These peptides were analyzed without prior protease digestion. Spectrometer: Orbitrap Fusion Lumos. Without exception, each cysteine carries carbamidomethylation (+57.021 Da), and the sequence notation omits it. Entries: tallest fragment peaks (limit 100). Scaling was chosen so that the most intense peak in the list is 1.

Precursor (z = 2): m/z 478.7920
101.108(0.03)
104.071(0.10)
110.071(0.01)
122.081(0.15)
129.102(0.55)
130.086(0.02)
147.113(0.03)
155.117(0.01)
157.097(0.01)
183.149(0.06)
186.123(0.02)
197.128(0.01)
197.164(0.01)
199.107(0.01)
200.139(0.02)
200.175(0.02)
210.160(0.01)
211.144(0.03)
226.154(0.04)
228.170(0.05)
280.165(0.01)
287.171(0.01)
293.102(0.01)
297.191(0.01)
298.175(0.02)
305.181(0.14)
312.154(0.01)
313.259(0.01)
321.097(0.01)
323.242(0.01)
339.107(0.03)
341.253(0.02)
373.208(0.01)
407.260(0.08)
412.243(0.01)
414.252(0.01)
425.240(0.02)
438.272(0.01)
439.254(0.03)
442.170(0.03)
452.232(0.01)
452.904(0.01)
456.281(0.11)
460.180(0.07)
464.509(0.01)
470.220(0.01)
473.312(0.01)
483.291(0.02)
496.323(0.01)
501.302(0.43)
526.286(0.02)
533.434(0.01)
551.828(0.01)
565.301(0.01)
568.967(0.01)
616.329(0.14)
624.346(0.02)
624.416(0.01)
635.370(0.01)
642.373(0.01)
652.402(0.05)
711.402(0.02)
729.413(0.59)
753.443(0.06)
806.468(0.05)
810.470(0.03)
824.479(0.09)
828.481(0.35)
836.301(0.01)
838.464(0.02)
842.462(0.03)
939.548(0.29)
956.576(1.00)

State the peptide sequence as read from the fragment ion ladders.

The precursor at m/z 478.7920, charge 2+, has a neutral mass of 955.569 Da.

y series, read from the C-terminus, beginning at water plus a proton (19.018):
y1 147.113: +128.095 = K
y3 305.181: +158.068 = possibly A + S, or G + T (order not shown)
y5 501.302: +196.121 = possibly P + V (order not shown)
y6 616.329: +115.027 = D
y7 729.413: +113.084 = L/I
y8 828.481: +99.068 = V
How far from the last y ion to MH+? 128.10 = K

Start at 1.007 (a proton) and follow the b series from the N-terminus:
b2 228.170: +227.163 = possibly K + V (order not shown)
b3 341.253: +113.083 = L/I
b4 456.281: +115.028 = D
b6 652.402: +196.121 = possibly P + V (order not shown)
b7 753.443: +101.041 = T
b8 810.470: +57.027 = G
What remains between the final b ion and the whole peptide (MH+, less water)? 128.10 = K

What the steps support is KVLD(196.121 Da)TGK; they leave the rest open. Read L as L or I.

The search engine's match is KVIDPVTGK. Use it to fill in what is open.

PV weighs 196.121, for the gap of 196.121.
Total: 955.570 Da calculated, 955.569 Da from the precursor.

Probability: 0.99
Fragment matches: 147.113 = y1 | 305.181 = y3 | 501.302 = y5 | 616.329 = y6 | 729.413 = y7 | 828.481 = y8 | 228.170 = b2 | 341.253 = b3 | 456.281 = b4 | 652.402 = b6 | 753.443 = b7 | 810.470 = b8 | 129.102 = y1-H2O | 130.086 = y1-NH3 | 186.123 = y2-H2O | 287.171 = y3-H2O | 483.291 = y5-H2O | 711.402 = y7-H2O | 210.160 = b2-H2O | 211.144 = b2-NH3 | 323.242 = b3-H2O | 438.272 = b4-H2O | 439.254 = b4-NH3 | 635.370 = b6-NH3 | 101.108 = a1 | 200.175 = a2 | 313.259 = a3 | 956.576 = precursor | 197.128 = internal PV | 280.165 = internal PVT-H2O | 298.175 = internal PVT | 312.154 = internal DPV | 425.240 = internal VIDP